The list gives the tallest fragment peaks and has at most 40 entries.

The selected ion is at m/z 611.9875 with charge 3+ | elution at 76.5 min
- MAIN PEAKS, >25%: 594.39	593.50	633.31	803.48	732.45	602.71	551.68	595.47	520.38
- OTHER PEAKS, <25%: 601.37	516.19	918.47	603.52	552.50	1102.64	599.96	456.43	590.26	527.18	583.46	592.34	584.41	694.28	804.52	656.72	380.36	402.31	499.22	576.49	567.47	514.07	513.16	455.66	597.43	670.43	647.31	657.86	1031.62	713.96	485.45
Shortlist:
#1 FDAISIVDGIAVIDEEK: highly likely
Molecular formula: C82H132N18O29
Error: -0.0 ppm
Cleavages seen: 7 of 16
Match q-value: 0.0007
Precursor neutral mass: 1832.941 Da
Order not fixed by the main ion series: F1-I4, S5-I6, V7-G9, D14-K17
Assigned peaks: {"y11²⁺": 594.39, "y5": 633.31, "y7": 803.48, "y6": 732.45, "b11²⁺": 551.68, "y4": 520.38, "b12²⁺": 601.37, "b9": 918.47, "b11": 1102.64, "b12-H2O²⁺": 592.34, "y13²⁺": 694.28, "y7+i": 804.52, "y7²⁺": 402.31, "b6": 647.31, "b10": 1031.62}

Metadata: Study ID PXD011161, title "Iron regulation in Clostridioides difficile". The material is from Clostridioides difficile 050-P50-2011. Experimental condition: material: cells (cytoplasmic proteome); genotype: wild type; treatment: high iron; dose: 15 µM iron; time: exponential growth phase; medium: Clostridium difficile minimal medium (CDMM). Peptides were produced with trypsin as the protease. Instrument and fragmentation method: LTQ Orbitrap Elite, CID. MS2 resolution: low (0.5 m/z tolerance).